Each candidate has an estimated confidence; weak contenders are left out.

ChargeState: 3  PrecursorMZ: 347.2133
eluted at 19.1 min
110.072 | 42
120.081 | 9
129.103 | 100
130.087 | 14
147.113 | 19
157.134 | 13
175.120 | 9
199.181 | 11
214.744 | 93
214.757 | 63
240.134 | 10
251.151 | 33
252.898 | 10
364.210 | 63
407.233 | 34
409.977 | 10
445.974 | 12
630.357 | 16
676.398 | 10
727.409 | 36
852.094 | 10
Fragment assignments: 147.113 = y1; 630.357 = y5; 727.409 = y6; 364.210 = y6 2+; 129.103 = y1-H2O; 130.087 = y1-NH3
Best match: KALPPRTEK
Assignment confidence: 90%
Mods: none; Elemental formula: C46H82N14O13; Calculated monoisotopic mass: 1038.6186 Da; Precursor mass error: -0.5 ppm; Protein: Small ribosomal subunit protein mS35 (MRPS35, P82673); Residues whose order the peaks leave open: K1-L3, P5-E8

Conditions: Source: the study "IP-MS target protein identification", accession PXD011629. Sample conditions: material: SDS-PAGE gel band of immunoprecipitate; treatment: immunoprecipitation with monoclonal antibody; extract: antibody pull-down, in-gel digest. Enzyme: trypsin. Which fragmentation method? HCD.